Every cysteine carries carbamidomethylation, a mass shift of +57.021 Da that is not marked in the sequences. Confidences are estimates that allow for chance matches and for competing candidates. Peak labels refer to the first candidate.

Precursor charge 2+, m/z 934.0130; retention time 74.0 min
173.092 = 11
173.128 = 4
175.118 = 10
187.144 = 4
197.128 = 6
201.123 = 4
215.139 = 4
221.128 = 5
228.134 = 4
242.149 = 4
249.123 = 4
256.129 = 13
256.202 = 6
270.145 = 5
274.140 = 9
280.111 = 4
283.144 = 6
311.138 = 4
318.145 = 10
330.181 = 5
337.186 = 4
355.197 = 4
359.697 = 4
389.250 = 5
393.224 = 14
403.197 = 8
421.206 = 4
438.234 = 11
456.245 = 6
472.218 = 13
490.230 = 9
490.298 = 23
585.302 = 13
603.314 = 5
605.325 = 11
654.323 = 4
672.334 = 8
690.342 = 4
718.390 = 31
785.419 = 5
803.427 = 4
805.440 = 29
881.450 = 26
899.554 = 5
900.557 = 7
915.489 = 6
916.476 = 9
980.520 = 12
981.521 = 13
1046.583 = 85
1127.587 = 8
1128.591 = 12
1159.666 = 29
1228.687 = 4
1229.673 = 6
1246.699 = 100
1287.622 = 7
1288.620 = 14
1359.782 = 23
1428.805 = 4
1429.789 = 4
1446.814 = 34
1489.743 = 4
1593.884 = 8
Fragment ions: 175.118 [y1 +R]; 389.250 [y3 +TL]; 490.298 [y4 +T]; 605.325 [y5 +D]; 805.440 [y7 +SL]; 1046.583 [y9 +LQ]; 1159.666 [y10 +I]; 1246.699 [y11 +S]; 1359.782 [y12 +I]; 1446.814 [y13 +S]; 1593.884 [y14 +F]; 173.092 [b2 +TA]; 274.140 [b3 +T]; 421.206 [b4 +F]; 915.489 [y8-H2O]; 916.476 [y8-NH3]; 1228.687 [y11-H2O]; 1229.673 [y11-NH3]; 1428.805 [y13-H2O]; 1429.789 [y13-NH3]; 256.129 [b3-H2O]; 403.197 [b4-H2O]; 490.230 [b5-H2O]; 603.314 [b6-H2O]; 690.342 [b7-H2O]; 803.427 [b8-H2O]; 173.128 [int SI-CO]; 187.144 [int TL-CO]; 197.128 [int TL-H2O]; 201.123 [int SI]; 215.139 [int TL]; 221.128 [int TF-CO]; 242.149 [int LQ]; 249.123 [int TF]
Peptide matches:
  TATFSISILQSLDTTLR (0.99)
Modifications: none
Formula: C82H139N21O28
Monoisotopic mass: 1866.0098 Da
Error: +0.9 ppm
Matched intensity: 65%
Bond coverage: 12 of 16
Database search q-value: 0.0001
Protein: Eukaryotic initiation factor 4A-III (CG7483, Q9VHS8)
Position in protein: 77-93
Precursor neutral mass: 1866.011 Da
Order not shown by the fragments: T1-A2, L9-Q10, S11-L12, T15-L16

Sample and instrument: The sample was taken from Drosophila melanogaster. Recorded for this sample: material: ovary; genotype: transgenic Zucchini-TurboID; treatment: bait: Zucchini-TurboID; extract: streptavidin-enriched biotinylated peptides. Digested with trypsin. Instrument: Orbitrap Eclipse, HCD.